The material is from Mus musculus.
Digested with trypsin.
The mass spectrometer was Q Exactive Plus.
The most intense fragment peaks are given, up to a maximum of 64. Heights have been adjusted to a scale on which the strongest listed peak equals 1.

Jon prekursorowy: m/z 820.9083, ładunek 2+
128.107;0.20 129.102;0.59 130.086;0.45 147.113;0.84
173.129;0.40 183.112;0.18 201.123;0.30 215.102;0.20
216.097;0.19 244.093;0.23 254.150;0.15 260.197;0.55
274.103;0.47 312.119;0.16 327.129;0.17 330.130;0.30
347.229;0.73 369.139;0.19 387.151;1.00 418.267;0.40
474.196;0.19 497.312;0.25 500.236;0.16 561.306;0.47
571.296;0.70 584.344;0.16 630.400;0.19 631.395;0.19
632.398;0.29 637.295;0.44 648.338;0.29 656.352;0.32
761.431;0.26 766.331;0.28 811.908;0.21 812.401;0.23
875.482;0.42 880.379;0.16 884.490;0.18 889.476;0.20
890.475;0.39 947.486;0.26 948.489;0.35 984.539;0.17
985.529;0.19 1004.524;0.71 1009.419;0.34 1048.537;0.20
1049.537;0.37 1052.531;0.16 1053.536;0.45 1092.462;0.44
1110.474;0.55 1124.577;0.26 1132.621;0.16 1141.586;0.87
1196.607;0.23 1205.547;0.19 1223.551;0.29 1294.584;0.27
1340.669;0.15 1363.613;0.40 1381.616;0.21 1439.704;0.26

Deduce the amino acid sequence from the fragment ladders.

The precursor at m/z 820.9083 with charge 2+ has a neutral mass of 1639.802 Da.

y ions in order from the C-terminus, measured from water plus a proton (19.018):
y1 147.113: +128.095 = K
y2 260.197: +113.084 = L/I
y3 347.229: +87.032 = S
y4 418.267: +71.038 = A
y6 632.398: +214.131 = a gap, perhaps L/I + T
y8 875.482: +243.084 = a gap, perhaps D + Q, or E + N, or G + W
y9 1004.524: +129.042 = E
y10 1141.586: +137.062 = H
Whole peptide (MH+) minus the last y ion: 499.22 = a stretch of undetermined residues

Reading the b ions from the N-terminus, with a proton (1.007) as the start:
b2 215.102: +214.095 = a gap, perhaps D + V
b3 330.130: +115.028 = D
b4 387.151: +57.021 = G
b5 500.236: +113.085 = L/I
b6 637.295: +137.059 = H
b7 766.331: +129.036 = E
b8 880.379: +114.048 = N
b9 1009.419: +129.040 = E
b10 1110.474: +101.055 = T
b11 1223.551: +113.077 = L/I
b12 1294.584: +71.033 = A
b13 1381.616: +87.032 = S
MH+ less water exceeds the last b ion by 241.18, corresponding to a gap, perhaps K + L/I

Sequence with mass gaps: [214.095]DGLHENETLASLK. Each L may be isoleucine.

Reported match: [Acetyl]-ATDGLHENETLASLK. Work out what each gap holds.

[Acetyl]-AT accounts for the 214.095 gap (calc. 214.095).
Total: 1639.805 Da calculated, 1639.802 Da from the precursor.

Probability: 99%
Peak identities:
387.151 → b4
1141.586 → y10
147.113 → y1
347.229 → y3
1004.524 → y9
571.296 → y10++
129.102 → y1-H2O
260.197 → y2
1110.474 → b10
274.103 → TDG internal
130.086 → y1-NH3
637.295 → b6
1092.462 → b10-H2O
875.482 → y8
173.129 → SL-CO internal
418.267 → y4
1363.613 → b13-H2O
1009.419 → b9
656.352 → y12++
330.130 → b3
201.123 → SL internal
632.398 → y6
1223.551 → b11
766.331 → b7
1294.584 → b12
812.401 → precursor-NH3++
244.093 → EN internal
811.908 → precursor-H2O++
1381.616 → b13
215.102 → b2
1205.547 → b11-H2O
369.139 → b4-H2O
216.097 → EN-CO internal
183.112 → SL-H2O internal
312.119 → b3-H2O
880.379 → b8
500.236 → b5